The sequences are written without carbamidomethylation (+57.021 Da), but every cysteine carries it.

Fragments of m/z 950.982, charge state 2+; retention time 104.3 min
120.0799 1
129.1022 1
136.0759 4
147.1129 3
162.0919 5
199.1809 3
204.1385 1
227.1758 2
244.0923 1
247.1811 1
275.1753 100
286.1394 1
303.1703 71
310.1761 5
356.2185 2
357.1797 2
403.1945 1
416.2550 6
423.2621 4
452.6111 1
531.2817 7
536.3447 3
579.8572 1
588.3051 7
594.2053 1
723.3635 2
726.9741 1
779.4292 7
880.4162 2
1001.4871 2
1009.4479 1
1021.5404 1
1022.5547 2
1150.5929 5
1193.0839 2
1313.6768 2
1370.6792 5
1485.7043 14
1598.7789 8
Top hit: [Delta:H(2)C(2)]-YLIDGYEEINELLYK (prob. 85%) or another sequence or form (prob. 15%)
Mods: an acetaldehyde adduct on the N-terminus; Matched intensity: 94%; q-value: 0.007; Protein's organism: Plasmodium falciparum; Measured neutral mass: 1899.949 Da; Stretches of unproven order: Y1-L2, N10-E11
Peak annotations:
| m/z | ion |
|---|---|
| 147.1129 | y1 |
| 310.1761 | y2 |
| 423.2621 | y3 |
| 536.3447 | y4 |
| 779.4292 | y6 |
| 1021.5404 | y8 |
| 1150.5929 | y9 |
| 1313.6768 | y10 |
| 1370.6792 | y11 |
| 1485.7043 | y12 |
| 1598.7789 | y13 |
| 303.1703 | b2 |
| 416.2550 | b3 |
| 531.2817 | b4 |
| 588.3051 | b5 |
| 880.4162 | b7 |
| 1009.4479 | b8 |
| 129.1022 | y1-H2O |
| 162.0919 | a1 |
| 275.1753 | a2 |
| 199.1809 | internal LI-CO |
| 227.1758 | internal LI |
| 244.0923 | internal NE |
| 286.1394 | internal IDG |
| 356.2185 | internal ELL |
| 357.1797 | internal EIN |
| 136.0759 | Y immonium |

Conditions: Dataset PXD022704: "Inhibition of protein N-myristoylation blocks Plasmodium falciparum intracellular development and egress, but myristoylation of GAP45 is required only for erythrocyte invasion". Organism of origin: Plasmodium falciparum 3D7. Saponin-lysed parasites; YnMyr-labelled proteins clicked to AzTB biotin, neutravidin-enriched, reduced, alkylated, on-bead trypsin digested, StageTip desalted; nanoLC C18 50 cm, Q Exactive DDA HCD, label-free quantification. Peptides were produced with trypsin as the protease. Analysis was carried out on Q Exactive.